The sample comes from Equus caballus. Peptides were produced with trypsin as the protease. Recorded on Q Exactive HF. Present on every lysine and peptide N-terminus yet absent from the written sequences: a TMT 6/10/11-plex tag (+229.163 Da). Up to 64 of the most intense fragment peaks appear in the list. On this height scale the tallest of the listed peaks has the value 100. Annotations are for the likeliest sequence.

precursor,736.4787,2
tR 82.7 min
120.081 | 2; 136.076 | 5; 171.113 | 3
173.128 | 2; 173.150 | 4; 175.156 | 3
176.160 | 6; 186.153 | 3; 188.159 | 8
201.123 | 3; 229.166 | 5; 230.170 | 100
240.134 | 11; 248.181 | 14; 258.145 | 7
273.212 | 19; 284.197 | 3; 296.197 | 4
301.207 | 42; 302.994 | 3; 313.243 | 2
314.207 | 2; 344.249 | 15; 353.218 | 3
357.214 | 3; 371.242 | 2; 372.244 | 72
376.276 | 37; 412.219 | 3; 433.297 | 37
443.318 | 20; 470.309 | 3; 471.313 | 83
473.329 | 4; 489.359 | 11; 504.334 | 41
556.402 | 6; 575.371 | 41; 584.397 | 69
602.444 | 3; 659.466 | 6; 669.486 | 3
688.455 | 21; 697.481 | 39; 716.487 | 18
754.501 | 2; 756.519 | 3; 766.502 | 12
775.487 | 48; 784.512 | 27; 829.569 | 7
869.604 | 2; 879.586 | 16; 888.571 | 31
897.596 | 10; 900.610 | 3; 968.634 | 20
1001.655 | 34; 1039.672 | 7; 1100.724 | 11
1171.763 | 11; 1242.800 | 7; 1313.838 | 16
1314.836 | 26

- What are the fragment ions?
  * 376.276 = y1 +K
* 433.297 = y2 +G
* 504.334 = y3 +A
* 575.371 = y4 +A
* 688.455 = y5 +L
* 775.487 = y6 +S
* 888.571 = y7 +L
* 1001.655 = y8 +L
* 1100.724 = y9 +V
* 1171.763 = y10 +A
* 301.207 = b1 +A
* 372.244 = b2 +A
* 471.313 = b3 +V
* 584.397 = b4 +L
* 697.481 = b5 +L
* 784.512 = b6 +S
* 897.596 = b7 +L
* 968.634 = b8 +A
* 1039.672 = b9 +A
* 766.502 = b6-H2O
* 879.586 = b7-H2O
* 273.212 = a1
* 344.249 = a2
* 443.318 = a3
* 556.402 = a4
* 669.486 = a5
* 756.519 = a6
* 869.604 = a7
* 171.113 = internal AV
* 173.128 = internal LS-CO
* 201.123 = internal LS
* 284.197 = internal AVL
* 296.197 = internal LLS-H2O
* 314.207 = internal LLS
* 230.170 = intact tag

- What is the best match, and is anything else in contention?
  AAVLLSLAAGK
Conf.: 99%
Other candidates: none

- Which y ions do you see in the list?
  y1, y2, y3, y4, y5, y6, y7, y8, y9 and y10.